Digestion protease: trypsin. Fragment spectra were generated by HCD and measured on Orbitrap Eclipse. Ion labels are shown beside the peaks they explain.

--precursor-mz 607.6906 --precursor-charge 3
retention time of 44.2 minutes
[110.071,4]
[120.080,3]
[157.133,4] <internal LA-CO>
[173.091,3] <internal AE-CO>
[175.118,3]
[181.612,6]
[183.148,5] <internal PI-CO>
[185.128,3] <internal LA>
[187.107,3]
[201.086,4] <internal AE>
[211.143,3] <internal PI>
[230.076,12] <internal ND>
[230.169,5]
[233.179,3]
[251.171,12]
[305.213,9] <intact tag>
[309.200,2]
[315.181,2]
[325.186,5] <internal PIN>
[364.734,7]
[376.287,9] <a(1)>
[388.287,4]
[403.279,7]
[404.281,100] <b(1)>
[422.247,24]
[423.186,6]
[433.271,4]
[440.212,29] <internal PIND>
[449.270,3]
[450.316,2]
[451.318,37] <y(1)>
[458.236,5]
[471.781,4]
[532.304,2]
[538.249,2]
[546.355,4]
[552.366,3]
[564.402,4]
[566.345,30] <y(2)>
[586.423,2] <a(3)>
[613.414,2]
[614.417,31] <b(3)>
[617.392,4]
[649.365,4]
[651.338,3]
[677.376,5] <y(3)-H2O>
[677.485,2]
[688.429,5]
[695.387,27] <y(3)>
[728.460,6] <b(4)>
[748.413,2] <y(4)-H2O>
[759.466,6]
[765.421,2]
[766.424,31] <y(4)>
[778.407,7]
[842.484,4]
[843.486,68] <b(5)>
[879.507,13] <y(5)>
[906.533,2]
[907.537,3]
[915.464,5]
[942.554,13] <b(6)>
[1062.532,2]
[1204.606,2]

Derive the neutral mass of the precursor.
(m/z − 1.00728) × 3 = 1820.050 Da.

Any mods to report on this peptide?
Yes. Reportable: a TMTpro tag on the N-terminus and a TMTpro tag on K11.

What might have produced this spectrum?
(tmtpro)-VPINDVLAEDK(tmtpro) - almost certain, 99%